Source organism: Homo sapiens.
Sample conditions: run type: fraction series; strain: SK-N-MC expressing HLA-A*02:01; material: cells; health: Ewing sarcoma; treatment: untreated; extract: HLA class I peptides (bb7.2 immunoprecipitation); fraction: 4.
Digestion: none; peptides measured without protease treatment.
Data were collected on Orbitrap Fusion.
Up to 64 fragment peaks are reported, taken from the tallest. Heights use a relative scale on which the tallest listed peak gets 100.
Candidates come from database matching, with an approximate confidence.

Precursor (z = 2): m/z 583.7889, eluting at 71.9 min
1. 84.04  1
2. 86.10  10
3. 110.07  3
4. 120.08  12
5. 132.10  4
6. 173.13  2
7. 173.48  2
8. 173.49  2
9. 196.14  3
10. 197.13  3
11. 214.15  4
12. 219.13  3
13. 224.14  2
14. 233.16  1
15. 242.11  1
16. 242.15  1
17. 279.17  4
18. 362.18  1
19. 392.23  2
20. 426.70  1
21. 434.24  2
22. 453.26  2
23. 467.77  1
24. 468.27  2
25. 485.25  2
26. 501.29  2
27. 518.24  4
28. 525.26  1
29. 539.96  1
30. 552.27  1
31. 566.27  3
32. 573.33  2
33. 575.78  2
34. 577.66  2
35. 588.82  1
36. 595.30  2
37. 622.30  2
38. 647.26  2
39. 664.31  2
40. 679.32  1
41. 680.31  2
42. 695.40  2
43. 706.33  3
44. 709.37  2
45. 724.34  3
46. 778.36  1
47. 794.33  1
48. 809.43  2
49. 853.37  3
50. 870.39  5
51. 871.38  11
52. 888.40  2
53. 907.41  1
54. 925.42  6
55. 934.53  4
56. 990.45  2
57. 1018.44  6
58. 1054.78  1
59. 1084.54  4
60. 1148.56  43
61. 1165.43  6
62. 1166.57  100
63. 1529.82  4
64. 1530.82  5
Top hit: QLFNHTM(ox)FI [99%]
PTMs: oxidation on M7
Mass error: +3.6 ppm
Backbone bonds with an ion: 5 of 8
Measured neutral mass: 1165.563 Da
Stretches of unproven order: Q1-L2, H5-M7
Fragment ions:
84.04: Imm-Q-NH3
86.10: Imm-L/I
110.07: Imm-H
120.08: Imm-F
132.10: y1
214.15: a2
224.14: b2-H2O
242.15: b2
279.17: y2
362.18: b6-H2O^2
485.25: b4-H2O
518.24: b8^2
664.31: y5
724.34: b6-NH3
778.36: y6
870.39: b7-H2O
871.38: b7-NH3
888.40: b7
907.41: y7-H2O
925.42: y7
1018.44: b8-NH3
1166.57: precursor